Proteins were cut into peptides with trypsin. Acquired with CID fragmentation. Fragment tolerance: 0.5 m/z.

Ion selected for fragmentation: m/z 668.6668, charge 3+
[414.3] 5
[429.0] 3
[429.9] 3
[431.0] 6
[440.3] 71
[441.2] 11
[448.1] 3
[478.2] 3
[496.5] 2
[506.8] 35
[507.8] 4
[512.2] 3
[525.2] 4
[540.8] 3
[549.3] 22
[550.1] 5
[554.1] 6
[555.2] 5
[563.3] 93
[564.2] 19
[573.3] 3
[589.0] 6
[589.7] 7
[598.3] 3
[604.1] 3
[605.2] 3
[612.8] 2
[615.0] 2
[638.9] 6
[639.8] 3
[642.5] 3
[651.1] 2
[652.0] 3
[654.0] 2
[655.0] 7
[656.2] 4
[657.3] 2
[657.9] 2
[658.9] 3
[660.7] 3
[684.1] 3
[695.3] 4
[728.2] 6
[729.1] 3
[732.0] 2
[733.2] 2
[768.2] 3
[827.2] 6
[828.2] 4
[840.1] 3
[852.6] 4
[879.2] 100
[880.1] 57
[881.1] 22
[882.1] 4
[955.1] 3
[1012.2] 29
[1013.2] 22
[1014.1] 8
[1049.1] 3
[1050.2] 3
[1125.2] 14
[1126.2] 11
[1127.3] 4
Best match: NGEWQIVQGLPIDEYSR
Confidence: firm, 99%
Calculated mass: 2002.9749 Da | Bond coverage: 6 of 16 | Observed mass: 2002.979 Da | Order not fixed by the main ion series: N1-Q5, P11-R17
Peak labels: 879.2 y7 | 563.3 b10^2+ | 440.3 y7^2+ | 880.1 y7 isotope | 506.8 b9^2+ | 1012.2 b9 | 1013.2 b9 isotope | 1125.2 b10 | 1126.2 b10 isotope | 728.2 b6 | 827.2 b7 | 525.2 y9^2+ | 695.3 y12^2+ | 828.2 b7 isotope | 729.1 b6 isotope | 955.1 b8 | 651.1 y5-H2O | 615.0 b5